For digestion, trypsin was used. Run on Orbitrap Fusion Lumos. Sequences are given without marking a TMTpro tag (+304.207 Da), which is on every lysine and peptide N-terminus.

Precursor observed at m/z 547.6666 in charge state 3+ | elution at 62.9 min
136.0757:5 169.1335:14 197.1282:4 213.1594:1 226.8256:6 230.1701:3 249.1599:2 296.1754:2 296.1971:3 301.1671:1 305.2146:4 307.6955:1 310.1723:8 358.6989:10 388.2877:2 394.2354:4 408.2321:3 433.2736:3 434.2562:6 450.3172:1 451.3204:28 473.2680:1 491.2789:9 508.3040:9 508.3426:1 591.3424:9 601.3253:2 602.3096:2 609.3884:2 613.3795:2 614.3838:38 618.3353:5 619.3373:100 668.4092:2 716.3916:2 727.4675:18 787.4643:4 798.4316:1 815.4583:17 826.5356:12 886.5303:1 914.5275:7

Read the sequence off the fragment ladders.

The precursor at m/z 547.6666 with charge 3+ has a neutral mass of 1639.978 Da.

y-ion ladder, read starting at the C-terminus, from H2O plus a proton (19.018):
y1 451.3204: +432.3026 = K(+304.21)
y2 614.3838: +163.0634 = Y
y3 727.4675: +113.0837 = L/I
y4 826.5356: +99.0681 = V
From: last y ion; to: whole peptide (MH+); difference: 814.45 = a gap of unknown composition

b ions in order from the N-terminus, measured from a proton (1.007):
b1 434.2562: +433.2489 = E with the terminal +304.21
b2 491.2789: +57.0227 = G
b3 619.3373: +128.0584 = Q
b4 716.3916: +97.0543 = P
b5 815.4583: +99.0667 = V
b6 914.5275: +99.0692 = V
End of the b ladder to MH+ - H2O: 708.45 = a gap of unknown composition

The assignment is EGQPVVLYK, and calculation gives its mass as 1639.979 Da. These steps cannot tell L from I.

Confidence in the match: 99%
Assigned peaks: {"y(1)": 451.3204, "y(2)": 614.3838, "y(2)++": 307.6955, "y(3)": 727.4675, "y(4)": 826.5356, "b(1)": 434.2562, "b(2)": 491.2789, "b(3)": 619.3373, "b(4)": 716.3916, "b(5)": 815.4583, "b(6)": 914.5275, "b(2)-H2O": 473.2680, "b(3)-H2O": 601.3253, "b(3)-NH3": 602.3096, "b(5)-NH3": 798.4316, "a(3)": 591.3424, "a(5)": 787.4643, "a(6)": 886.5303, "internal PV-CO": 169.1335, "internal PV": 197.1282, "internal VL": 213.1594, "internal PVV": 296.1971, "imm Y": 136.0757, "whole tag": 305.2146}